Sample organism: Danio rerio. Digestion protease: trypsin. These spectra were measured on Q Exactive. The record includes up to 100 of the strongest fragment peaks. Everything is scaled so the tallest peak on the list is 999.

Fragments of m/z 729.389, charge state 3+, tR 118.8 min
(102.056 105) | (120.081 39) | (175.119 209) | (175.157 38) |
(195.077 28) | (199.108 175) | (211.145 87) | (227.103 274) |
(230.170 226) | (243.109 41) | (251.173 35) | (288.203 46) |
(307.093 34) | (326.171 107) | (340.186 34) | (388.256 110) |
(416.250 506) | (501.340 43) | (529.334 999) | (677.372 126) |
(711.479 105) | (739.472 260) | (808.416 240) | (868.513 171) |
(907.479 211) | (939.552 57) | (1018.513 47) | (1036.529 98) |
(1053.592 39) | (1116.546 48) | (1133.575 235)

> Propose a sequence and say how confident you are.
- [+229.1629]-WLPLEANPEVMNQFLR (99%)

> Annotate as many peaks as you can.
ion	m/z
E immonium	102.056
F immonium	120.081
y1	175.119
int. PE-CO	199.108
int. LP	211.145
int. PE	227.103
cleaved tag	230.170
int. NQ	243.109
y2	288.203
int. PEV	326.171
int. PLE	340.186
a1	388.256
b1	416.250
a2	501.340
b2	529.334
y5	677.372
a4	711.479
b4	739.472
y6	808.416
b5	868.513
y7	907.479
b6	939.552
y8-H2O	1018.513
y8	1036.529
b7	1053.592
y9-NH3	1116.546
y9	1133.575

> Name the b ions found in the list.
b1, b2, b4, b5, b6 and b7.

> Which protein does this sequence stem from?
Ubiquitin carboxyl-terminal hydrolase (uchl3, Q504C0), residues 6 to 21.

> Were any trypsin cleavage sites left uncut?
None.